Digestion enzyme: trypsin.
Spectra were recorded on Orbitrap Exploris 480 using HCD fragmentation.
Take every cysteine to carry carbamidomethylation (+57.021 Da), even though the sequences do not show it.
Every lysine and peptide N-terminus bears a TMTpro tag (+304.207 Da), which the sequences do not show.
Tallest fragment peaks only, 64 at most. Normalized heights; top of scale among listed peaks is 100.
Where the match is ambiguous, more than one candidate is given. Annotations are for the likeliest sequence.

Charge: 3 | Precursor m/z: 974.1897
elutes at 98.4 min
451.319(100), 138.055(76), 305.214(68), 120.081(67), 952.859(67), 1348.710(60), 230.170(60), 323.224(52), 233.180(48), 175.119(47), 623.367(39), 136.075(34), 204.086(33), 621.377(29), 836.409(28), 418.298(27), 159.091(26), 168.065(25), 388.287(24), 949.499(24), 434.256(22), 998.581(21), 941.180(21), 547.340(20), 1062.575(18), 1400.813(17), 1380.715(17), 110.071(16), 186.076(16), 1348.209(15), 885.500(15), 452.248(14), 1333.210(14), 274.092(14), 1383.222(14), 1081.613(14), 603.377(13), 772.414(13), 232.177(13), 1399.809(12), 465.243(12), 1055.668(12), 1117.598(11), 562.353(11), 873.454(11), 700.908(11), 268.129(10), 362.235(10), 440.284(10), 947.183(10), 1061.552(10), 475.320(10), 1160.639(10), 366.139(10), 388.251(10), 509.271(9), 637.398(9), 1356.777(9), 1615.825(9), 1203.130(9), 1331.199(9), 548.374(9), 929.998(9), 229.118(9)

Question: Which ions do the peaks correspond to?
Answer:
- y1, 451.319
- tag ion, 305.214
- precursor-CH4SO^3+, 952.859
- y3, 623.367
- y5^2+, 621.377
- b5, 836.409
- immonium W, 159.091
- b6, 949.499
- b7-CH4SO, 998.581
- b7, 1062.575
- b6-CH4SO, 885.500
- b1, 452.248
- y14^3+, 772.414
- y4, 1055.668
- y9^2+, 873.454
- b2, 509.271
- y6, 1356.777
- b12-CH4SO, 1615.825
- y10^2+, 929.998

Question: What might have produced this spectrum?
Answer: M[Oxidation]GPTELLIEMEDWKGDK
Certainty: 99%